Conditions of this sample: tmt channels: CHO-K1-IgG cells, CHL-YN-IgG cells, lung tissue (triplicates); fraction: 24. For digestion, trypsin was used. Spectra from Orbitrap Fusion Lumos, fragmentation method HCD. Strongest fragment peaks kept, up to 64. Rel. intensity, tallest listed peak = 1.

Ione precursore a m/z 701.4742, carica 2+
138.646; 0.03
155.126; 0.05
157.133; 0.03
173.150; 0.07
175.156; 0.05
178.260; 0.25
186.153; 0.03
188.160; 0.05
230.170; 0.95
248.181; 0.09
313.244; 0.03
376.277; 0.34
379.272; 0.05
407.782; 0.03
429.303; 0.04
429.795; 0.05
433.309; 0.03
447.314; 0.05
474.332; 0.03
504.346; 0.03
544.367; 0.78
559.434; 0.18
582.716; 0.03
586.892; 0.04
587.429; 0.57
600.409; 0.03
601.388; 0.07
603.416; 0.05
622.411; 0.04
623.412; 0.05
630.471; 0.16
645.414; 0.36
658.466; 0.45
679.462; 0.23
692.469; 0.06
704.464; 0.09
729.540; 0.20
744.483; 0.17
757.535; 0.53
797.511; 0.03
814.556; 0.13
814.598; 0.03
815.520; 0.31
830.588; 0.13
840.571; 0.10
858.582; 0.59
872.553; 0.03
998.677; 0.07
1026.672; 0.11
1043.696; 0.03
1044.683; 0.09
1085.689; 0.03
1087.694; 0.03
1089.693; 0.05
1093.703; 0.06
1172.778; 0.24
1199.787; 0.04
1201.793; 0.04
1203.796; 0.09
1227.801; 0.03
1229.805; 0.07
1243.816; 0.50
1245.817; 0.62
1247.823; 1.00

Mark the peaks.
230.170 (tag ion), 376.277 (y1), 429.303 (y2-H2O), 429.795 (b4²⁺), 447.314 (y2), 544.367 (y3), 559.434 (a1), 587.429 (b1), 630.471 (a2), 645.414 (y4), 658.466 (b2), 692.469 (prec-H2O²⁺), 729.540 (a3), 744.483 (y5), 757.535 (b3), 797.511 (y6-H2O), 815.520 (y6), 830.588 (a4), 840.571 (b4-H2O), 858.582 (b4), 998.677 (a6), 1026.672 (b6)

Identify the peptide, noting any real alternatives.
[TMT6plex]-K[TMT6plex]AVTPAK[TMT6plex]
Assignment confidence: firm
Other possibilities: -